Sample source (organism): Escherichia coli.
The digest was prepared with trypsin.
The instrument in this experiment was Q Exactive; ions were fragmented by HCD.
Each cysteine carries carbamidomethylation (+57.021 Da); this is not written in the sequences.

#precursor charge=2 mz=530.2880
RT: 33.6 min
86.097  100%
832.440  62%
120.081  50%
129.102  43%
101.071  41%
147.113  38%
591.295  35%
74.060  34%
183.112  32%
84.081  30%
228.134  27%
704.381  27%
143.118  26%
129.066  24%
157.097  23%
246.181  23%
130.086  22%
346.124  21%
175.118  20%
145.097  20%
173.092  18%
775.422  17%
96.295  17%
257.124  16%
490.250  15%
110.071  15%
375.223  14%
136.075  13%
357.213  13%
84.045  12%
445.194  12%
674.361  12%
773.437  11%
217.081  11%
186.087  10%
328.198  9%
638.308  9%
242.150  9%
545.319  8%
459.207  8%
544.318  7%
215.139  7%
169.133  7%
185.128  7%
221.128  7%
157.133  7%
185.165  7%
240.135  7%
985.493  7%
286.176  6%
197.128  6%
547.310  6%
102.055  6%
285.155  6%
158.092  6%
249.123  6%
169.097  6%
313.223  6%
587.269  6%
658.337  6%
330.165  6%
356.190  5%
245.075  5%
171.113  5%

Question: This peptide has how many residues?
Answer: Length: 11 residues.

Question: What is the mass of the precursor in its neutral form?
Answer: The calculation (m/z − 1.00728) × 2 returns 1058.561 Da.

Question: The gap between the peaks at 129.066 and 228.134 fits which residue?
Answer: A residue mass of 99.068, that of valine (V), matches the observed gap of 99.068.

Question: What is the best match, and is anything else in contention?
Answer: GAVGALTDEVK
Match confidence: high, 99%

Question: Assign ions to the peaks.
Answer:
- imm. T, 74.060
- imm. E-H2O, 84.045
- imm. K-NH3, 84.081
- imm. L/I, 86.097
- a2, 101.071
- imm. E, 102.055
- b2, 129.066
- y1-H2O, 129.102
- y1-NH3, 130.086
- internal-AV-CO, 143.118
- y1, 147.113
- internal-VG, 157.097
- internal-AL-CO, 157.133
- internal-AV, 171.113
- internal-AL, 185.128
- internal-LT-H2O, 197.128
- internal-LT, 215.139
- internal-TD, 217.081
- b3, 228.134
- internal-GAL, 242.150
- internal-DE, 245.075
- y2, 246.181
- b4, 285.155
- internal-ALT, 286.176
- a5, 328.198
- internal-LTD, 330.165
- internal-TDE, 346.124
- b5, 356.190
- y3-H2O, 357.213
- y3, 375.223
- internal-TDEV, 445.194
- internal-LTDE, 459.207
- y4, 490.250
- y5, 591.295
- y6, 704.381
- y7, 775.422
- y8, 832.440